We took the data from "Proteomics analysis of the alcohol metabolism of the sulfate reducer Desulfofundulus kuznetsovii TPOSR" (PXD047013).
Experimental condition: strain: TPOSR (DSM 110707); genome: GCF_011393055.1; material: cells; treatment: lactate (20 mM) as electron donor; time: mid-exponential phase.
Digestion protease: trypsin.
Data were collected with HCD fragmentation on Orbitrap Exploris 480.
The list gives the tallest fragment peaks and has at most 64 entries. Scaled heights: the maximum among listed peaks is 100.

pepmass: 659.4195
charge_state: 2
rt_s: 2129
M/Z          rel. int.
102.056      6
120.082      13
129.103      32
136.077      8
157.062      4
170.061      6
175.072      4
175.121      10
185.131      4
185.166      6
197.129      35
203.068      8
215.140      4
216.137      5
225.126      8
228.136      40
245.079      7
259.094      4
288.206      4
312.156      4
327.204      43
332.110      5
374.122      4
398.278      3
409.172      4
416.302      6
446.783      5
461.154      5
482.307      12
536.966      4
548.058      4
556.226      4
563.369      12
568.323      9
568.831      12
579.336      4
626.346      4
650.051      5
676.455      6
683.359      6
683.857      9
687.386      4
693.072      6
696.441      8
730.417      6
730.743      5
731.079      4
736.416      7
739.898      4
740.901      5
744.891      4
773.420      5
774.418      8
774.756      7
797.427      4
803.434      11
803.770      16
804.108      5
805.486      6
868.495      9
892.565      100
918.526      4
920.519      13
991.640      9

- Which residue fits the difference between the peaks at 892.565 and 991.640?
  The spacing of 99.075 matches valine (V), whose residue mass is 99.068.

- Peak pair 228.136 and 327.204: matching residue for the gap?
  Between the peaks lies a gap of 99.068, matching valine (V), for which the residue mass is 99.068.

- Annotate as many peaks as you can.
  m/z 175.121: y1
m/z 288.206: y2
m/z 482.307: y4
m/z 696.441: y6
m/z 892.565: y8
m/z 446.783: y8^2+
m/z 991.640: y9
m/z 228.136: b2
m/z 327.204: b3

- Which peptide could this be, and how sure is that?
  LNVVPVTIPPLR (prob. 99%)

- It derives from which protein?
  HTH-type transcriptional regulatory protein TyrR (SAMN02745219_03249, A0A1M6LVB2, Desulfofundulus thermosubterraneus), residues 410 to 421.